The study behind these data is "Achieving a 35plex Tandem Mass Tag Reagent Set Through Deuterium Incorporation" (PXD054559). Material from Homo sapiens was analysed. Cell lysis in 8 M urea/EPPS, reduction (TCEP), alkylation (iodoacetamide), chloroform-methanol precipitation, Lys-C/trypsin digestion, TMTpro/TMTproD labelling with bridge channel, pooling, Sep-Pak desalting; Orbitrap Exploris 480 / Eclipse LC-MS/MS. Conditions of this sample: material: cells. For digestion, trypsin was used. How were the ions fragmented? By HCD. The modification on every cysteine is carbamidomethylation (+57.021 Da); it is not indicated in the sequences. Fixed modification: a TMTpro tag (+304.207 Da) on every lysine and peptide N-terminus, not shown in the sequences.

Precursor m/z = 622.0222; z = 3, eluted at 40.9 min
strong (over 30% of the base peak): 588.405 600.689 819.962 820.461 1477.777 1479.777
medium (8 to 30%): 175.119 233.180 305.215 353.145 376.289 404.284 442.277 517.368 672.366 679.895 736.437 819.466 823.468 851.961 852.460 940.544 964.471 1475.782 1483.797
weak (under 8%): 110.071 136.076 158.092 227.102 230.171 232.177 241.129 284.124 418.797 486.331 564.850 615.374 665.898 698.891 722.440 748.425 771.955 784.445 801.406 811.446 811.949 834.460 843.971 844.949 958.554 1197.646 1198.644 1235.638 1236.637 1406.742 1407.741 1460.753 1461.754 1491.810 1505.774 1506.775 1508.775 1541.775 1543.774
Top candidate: VKYETELAM[+15.9949]R
ID confidence: 99%
Theoretical neutral mass: 1863.0421 Da | Matched intensity: 27% | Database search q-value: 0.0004 | From protein: Keratin, type I cytoskeletal 18 (KRT18, P05783) | Protein positions: 166-175
Ions assigned:
- 600.689: p-CH4SO 3+
- 175.119: y(1)
- 679.895: b(6) 2+
- 404.284: b(1)
- 442.277: y(4)-CH4SO
- 672.366: y(6)-CH4SO
- 736.437: b(7) 2+
- 964.471: y(8)-CH4SO
- 376.289: a(1)
- 305.215: tag ion
- 564.850: b(4) 2+
- 771.955: b(8) 2+
- 158.092: y(1)-NH3
- 615.374: b(5) 2+
- 801.406: y(7)-CH4SO
- 418.797: b(2) 2+
- 136.076: immonium Y